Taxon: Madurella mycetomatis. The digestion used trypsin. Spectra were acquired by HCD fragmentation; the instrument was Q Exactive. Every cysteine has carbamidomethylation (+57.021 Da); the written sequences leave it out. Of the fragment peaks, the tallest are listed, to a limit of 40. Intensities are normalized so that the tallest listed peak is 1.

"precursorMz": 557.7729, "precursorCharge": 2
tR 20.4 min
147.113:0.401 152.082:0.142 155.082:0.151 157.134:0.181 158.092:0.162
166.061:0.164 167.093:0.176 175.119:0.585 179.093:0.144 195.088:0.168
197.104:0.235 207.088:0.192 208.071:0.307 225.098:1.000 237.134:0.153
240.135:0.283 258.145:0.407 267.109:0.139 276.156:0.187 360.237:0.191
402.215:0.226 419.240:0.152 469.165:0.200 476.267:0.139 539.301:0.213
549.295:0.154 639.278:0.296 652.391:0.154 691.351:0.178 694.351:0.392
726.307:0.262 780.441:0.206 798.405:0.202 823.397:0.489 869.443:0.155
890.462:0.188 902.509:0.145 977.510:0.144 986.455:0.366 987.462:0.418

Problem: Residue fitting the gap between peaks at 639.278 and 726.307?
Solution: That is a gap of 87.029, so it matches serine (S) (residue mass 87.032).

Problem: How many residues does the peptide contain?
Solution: 10 amino acid residues.

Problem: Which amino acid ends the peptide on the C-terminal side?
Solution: Lysine (K)

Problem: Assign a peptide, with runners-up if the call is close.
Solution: SHEDLGSIEK
Confidence: 0.99

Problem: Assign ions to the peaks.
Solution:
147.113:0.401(y1) 152.082:0.142(unknown) 155.082:0.151(unknown) 157.134:0.181(unknown) 158.092:0.162(unknown)
166.061:0.164(unknown) 167.093:0.176(unknown) 175.119:0.585(unknown) 179.093:0.144(unknown) 195.088:0.168(unknown)
197.104:0.235(a2) 207.088:0.192(b2-H2O) 208.071:0.307(unknown) 225.098:1.000(b2) 237.134:0.153(unknown)
240.135:0.283(unknown) 258.145:0.407(y2-H2O) 267.109:0.139(unknown) 276.156:0.187(y2) 360.237:0.191(unknown)
402.215:0.226(unknown) 419.240:0.152(unknown) 469.165:0.200(b4) 476.267:0.139(y4) 539.301:0.213(unknown)
549.295:0.154(unknown) 639.278:0.296(b6) 652.391:0.154(unknown) 691.351:0.178(unknown) 694.351:0.392(unknown)
726.307:0.262(b7) 780.441:0.206(unknown) 798.405:0.202(unknown) 823.397:0.489(unknown) 869.443:0.155(unknown)
890.462:0.188(y8) 902.509:0.145(unknown) 977.510:0.144(unknown) 986.455:0.366(unknown) 987.462:0.418(unknown)

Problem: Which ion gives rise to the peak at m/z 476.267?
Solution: The peak at m/z 476.267 comes from y4, that is, the last 4 residues (SIEK), charge 1+.

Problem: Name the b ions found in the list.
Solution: b2, b4, b6 and b7.